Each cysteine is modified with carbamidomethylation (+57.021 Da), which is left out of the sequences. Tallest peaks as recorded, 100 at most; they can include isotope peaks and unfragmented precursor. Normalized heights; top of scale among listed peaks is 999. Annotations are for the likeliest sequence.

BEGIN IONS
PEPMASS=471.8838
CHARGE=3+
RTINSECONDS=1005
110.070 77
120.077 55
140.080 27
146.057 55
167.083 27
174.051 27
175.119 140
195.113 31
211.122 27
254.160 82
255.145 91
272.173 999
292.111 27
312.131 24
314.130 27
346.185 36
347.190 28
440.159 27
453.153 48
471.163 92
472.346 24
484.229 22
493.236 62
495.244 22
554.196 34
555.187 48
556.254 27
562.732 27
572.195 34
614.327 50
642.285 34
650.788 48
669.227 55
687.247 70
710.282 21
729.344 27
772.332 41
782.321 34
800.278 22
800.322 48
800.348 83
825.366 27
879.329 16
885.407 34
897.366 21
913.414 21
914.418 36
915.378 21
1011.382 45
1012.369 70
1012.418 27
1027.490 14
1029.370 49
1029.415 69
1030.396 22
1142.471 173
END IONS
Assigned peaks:
175.119,y1 +R
272.173,y2 +P
614.327,y5 +LND
729.344,y6 +D
484.229,y8^2+ +HT
650.788,y10^2+ +DW(diox)
800.322,b6
913.414,b7 +L
1142.471,b9 +ND
254.160,y2-18
255.145,y2-17
782.321,b6-18
562.732,b9-18^2+
772.332,a6
885.407,a7
471.163,int(DW(diox)H)
110.070,immonium H
Proposed peptides:
1) IDW(diox)HTDLNDPR [85%]
Modified residues: dioxidation on W3; Formula: C60H88N18O22; Calculated monoisotopic mass: 1412.6321 Da; Precursor mass error: -1.8 ppm; Explained intensity: 59%; Bonds covered: 7 of 10; Order not fixed by the main ion series: D2-W3, H4-T5, N8-D9

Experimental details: Sample details: organism: Mycobacterium bovis BCG; medium: Sauton medium; extract: SDS-PAGE gel band, in-gel trypsin digest. Digested with trypsin. These spectra were measured on TripleTOF 5600.